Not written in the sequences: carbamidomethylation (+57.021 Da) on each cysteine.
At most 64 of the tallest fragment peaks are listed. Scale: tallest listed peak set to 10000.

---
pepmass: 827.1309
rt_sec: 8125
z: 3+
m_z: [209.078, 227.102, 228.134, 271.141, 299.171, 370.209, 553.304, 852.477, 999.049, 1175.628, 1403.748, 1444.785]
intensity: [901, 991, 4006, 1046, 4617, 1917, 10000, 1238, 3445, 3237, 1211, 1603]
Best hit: VQAAIPELAALQVSHVWLPPPSR 0.90
Modifications: none
Chemical formula: C115H183N31O30
Theoretical neutral mass: 2478.3747 Da
Error: -1.5 ppm
Backbone bonds with an ion: 7 of 22
Protein: Alpha-amylase (CHLRE_08g384750v5, A0A2K3DIB0)
Order not fixed by the main ion series: V1-Q2, P6-V13, S14-V16, W17-L18, P19-R23
What each peak is: 553.304 y5, 299.171 b3, 228.134 b2, 999.049 y18²⁺, 1175.628 y10, 370.209 b4, 852.477 y7, 271.141 internal-QAA, 227.102 internal-PE

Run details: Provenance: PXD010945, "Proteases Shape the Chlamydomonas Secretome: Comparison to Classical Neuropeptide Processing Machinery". The sample analysed here came from Chlamydomonas reinhardtii. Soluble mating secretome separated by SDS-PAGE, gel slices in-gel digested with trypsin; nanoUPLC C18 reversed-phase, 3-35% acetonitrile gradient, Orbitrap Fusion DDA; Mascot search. Protease: trypsin. MS used: Orbitrap Fusion.